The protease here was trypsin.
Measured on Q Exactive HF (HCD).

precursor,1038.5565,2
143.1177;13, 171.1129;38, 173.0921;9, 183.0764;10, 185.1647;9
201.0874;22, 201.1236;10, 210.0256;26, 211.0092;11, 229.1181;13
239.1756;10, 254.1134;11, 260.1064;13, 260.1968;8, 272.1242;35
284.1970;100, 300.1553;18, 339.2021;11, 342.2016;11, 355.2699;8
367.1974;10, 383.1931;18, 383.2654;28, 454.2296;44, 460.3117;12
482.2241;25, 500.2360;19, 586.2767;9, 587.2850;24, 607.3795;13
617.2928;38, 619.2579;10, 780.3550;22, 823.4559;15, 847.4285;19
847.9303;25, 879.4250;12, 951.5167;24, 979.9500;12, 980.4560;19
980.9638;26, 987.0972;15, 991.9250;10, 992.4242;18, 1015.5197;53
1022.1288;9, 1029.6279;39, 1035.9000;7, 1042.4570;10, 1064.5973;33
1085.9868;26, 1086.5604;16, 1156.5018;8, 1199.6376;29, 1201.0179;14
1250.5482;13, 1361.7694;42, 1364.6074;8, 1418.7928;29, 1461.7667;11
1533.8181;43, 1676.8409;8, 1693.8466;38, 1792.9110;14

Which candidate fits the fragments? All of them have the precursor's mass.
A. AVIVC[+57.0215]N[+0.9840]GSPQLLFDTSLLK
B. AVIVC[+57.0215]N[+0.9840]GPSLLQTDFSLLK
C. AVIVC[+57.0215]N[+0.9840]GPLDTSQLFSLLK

B.

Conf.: 99%
Fragment assignments: 284.1970 is b3, 1533.8181 is y14, 1361.7694 is y12, 171.1129 is b2, 1693.8466 is y15, 1064.5973 is y9, 1418.7928 is y13, 383.2654 is b4, 847.9303 is y15++ 13C, 951.5167 is y8, 847.4285 is y15++, 823.4559 is y7, 1792.9110 is y16, 143.1177 is a2, 607.3795 is y5, 460.3117 is y4, 355.2699 is y3-H2O, 260.1968 is y2